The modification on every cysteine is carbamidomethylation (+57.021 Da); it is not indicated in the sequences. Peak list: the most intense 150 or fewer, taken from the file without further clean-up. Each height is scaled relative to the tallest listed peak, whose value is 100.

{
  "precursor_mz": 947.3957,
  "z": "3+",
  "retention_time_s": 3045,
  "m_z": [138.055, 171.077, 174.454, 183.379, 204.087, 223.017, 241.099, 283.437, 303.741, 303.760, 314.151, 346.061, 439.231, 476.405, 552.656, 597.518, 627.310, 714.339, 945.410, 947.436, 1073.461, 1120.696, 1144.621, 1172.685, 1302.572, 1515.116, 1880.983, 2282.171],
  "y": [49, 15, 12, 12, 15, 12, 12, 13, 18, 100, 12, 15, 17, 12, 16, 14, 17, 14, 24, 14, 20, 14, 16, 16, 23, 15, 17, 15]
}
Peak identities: y3 (439.23) | y5 (627.31) | y6 (714.34) | y8 (945.41) | y9 (1073.46) | y11 (1302.57)
Top hit: NPEGCLPCFCM[+15.9949]GVTQQCASSTYTR
Certainty: 90%
Modifications: oxidation on M11 | Share of listed intensity explained: 21% | Backbone bonds with an ion: 6 of 23 | Precursor neutral mass: 2839.165 Da

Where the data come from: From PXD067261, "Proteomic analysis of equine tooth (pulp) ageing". The sample derives from Equus caballus. Experimental condition: material: dental pulp of cheek tooth; extract: guanidine hydrochloride extract. The digest was prepared with trypsin. The experiment used Q Exactive HF as its mass spectrometer.